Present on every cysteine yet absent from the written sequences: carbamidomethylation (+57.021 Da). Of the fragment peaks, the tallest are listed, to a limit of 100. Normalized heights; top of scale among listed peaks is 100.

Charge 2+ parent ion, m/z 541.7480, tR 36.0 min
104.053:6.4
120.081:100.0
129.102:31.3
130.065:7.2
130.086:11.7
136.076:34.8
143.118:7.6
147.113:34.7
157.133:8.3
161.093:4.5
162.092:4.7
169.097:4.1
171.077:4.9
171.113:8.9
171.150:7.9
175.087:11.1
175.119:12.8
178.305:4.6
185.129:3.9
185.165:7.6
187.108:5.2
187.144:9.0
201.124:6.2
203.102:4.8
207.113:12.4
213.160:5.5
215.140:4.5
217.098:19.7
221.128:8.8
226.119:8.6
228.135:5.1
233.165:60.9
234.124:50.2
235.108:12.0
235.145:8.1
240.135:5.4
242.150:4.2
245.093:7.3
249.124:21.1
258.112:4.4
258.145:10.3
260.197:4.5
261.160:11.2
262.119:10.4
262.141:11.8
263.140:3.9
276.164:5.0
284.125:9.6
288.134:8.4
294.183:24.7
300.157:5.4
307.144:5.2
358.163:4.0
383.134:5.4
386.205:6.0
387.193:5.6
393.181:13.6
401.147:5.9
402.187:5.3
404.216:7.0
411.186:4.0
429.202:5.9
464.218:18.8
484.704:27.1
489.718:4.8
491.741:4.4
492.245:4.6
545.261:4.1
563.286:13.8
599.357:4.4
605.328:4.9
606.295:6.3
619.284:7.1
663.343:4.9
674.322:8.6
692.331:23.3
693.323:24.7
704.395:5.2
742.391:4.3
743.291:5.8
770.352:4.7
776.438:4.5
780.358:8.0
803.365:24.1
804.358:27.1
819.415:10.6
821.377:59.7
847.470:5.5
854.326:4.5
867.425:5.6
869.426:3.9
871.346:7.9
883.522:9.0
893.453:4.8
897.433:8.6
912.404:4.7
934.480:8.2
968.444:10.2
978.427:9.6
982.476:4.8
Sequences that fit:
  NFEEVAMDK	0.99
Theoretical neutral mass: 1081.4750 Da; Precursor mass error: +5.9 ppm; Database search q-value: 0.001
Fragment assignments:
- 104.053: M immonium
- 120.081: F immonium
- 129.102: y1-H2O
- 130.086: y1-NH3
- 147.113: y1
- 234.124: a2
- 245.093: b2-NH3
- 262.119: b2
- 262.141: y2
- 300.157: int EVA
- 358.163: int EEV
- 393.181: y3
- 402.187: y7-H2O++
- 411.186: y7++
- 429.202: int EEVA
- 464.218: y4
- 563.286: y5
- 674.322: y6-H2O
- 692.331: y6
- 803.365: y7-H2O
- 821.377: y7
- 968.444: y8

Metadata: Digestion was done with trypsin. Measured on Orbitrap Fusion Lumos.